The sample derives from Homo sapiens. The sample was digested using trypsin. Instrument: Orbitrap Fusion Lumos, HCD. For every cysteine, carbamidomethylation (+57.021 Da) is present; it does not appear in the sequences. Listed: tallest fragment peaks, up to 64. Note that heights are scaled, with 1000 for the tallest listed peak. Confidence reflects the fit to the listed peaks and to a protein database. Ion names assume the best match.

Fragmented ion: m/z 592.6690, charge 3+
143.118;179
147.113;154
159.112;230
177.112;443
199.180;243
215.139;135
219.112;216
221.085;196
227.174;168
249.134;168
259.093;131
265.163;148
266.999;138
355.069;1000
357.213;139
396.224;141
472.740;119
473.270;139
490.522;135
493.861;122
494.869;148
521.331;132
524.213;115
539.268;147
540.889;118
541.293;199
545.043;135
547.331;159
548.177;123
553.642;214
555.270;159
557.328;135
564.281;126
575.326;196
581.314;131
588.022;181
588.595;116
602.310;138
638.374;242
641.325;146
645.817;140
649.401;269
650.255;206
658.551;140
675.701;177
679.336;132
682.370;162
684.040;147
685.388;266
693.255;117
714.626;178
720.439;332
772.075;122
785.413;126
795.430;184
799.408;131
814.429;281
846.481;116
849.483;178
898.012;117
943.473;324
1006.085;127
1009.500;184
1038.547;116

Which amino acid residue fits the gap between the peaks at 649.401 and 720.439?
The gap is 71.038, which matches alanine (A), residue mass 71.037.

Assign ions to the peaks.
147.113 (y1) | 649.401 (y4) | 720.439 (y5) | 357.213 (b3) | 557.328 (b5) | 685.388 (b6) | 814.429 (b7) | 943.473 (b8) | 473.270 (y7-NH3(2+)) | 1038.547 (b9-H2O)

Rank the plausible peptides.
KVESLQEEIAFLK[GG]K
Estimated confidence: high

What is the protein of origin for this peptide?
Vimentin (VIM, P08670), residues 223 to 236.

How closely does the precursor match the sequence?
Theory gives m/z 592.6682; the error is then +1.3 ppm.

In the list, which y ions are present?
y1, y4 and y5.

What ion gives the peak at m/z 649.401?
What appears at m/z 649.401 is y4, namely the last 4 residues (FLKK), charge 1+.